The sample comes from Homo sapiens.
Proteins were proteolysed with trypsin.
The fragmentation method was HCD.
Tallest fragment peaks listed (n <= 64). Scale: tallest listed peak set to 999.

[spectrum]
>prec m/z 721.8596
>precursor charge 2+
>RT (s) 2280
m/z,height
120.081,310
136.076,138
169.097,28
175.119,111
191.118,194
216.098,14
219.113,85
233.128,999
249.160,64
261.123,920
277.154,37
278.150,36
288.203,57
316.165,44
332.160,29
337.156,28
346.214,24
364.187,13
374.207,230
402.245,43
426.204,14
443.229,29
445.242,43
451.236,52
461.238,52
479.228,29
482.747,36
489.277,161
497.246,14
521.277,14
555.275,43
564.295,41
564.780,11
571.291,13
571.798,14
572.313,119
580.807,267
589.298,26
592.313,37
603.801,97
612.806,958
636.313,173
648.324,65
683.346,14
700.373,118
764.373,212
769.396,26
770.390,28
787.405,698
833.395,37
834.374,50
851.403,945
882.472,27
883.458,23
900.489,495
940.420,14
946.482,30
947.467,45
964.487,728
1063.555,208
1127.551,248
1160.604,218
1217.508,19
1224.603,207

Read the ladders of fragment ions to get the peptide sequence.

A precursor at m/z 721.8596 with charge 2+ means a neutral mass of 1441.705 Da.

The y ladder begins at 19.018 (water plus a proton) and is read from the C-terminus:
y1 175.119: +156.101 = R
y2 288.203: +113.084 = L/I
y3 402.245: +114.042 = N
y4 489.277: +87.032 = S
y5 636.313: +147.036 = M(+15.99)
y6 764.373: +128.060 = Q
y7 851.403: +87.030 = S
y8 964.487: +113.084 = L/I
y9 1127.551: +163.064 = Y
y10 1224.603: +97.052 = P
Last y ion to whole peptide (MH+): 218.11 = maybe A + F; order not shown

b series, N-terminal end first, starting from the mass of a proton (1.007):
b2 219.113: +218.106 = maybe A + F; order not shown
b3 316.165: +97.052 = P
b4 479.228: +163.063 = Y
b5 592.313: +113.085 = L/I

What the steps support is <gap 218.106>PYLSQM[+15.9949]SNLR; they leave the rest open. Any L could be I.

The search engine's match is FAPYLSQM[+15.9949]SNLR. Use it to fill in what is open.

FA weighs 218.106, for the gap of 218.106.
The whole peptide comes to 1441.702 Da, against 1441.705 measured.

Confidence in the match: 99%
Annotation:
imm F: 120.081
imm Y: 136.076
int(AP): 169.097
y1: 175.119
a2: 191.118
int(SQ): 216.098
b2: 219.113
int(PY-CO): 233.128
int(YL-CO): 249.160
int(PY): 261.123
int(YL): 277.154
y2: 288.203
b3: 316.165
int(APY): 332.160
int(YLS): 364.187
int(PYL): 374.207
y3: 402.245
y7²⁺: 426.204
int(APYL): 445.242
a4: 451.236
int(PYLS): 461.238
b4: 479.228
y8²⁺: 482.747
y4: 489.277
y9-H2O²⁺: 555.275
y5-CH4SO: 572.313
y10-CH4SO²⁺: 580.807
int(PYLSQ): 589.298
b5: 592.313
y10-H2O²⁺: 603.801
y10²⁺: 612.806
y5: 636.313
y11²⁺: 648.324
y6-CH4SO: 700.373
y6: 764.373
y7-CH4SO: 787.405
y7-H2O: 833.395
y7-NH3: 834.374
y7: 851.403
y8-CH4SO: 900.489
y8-H2O: 946.482
y8-NH3: 947.467
y8: 964.487
y9-CH4SO: 1063.555
y9: 1127.551
y10-CH4SO: 1160.604
y10: 1224.603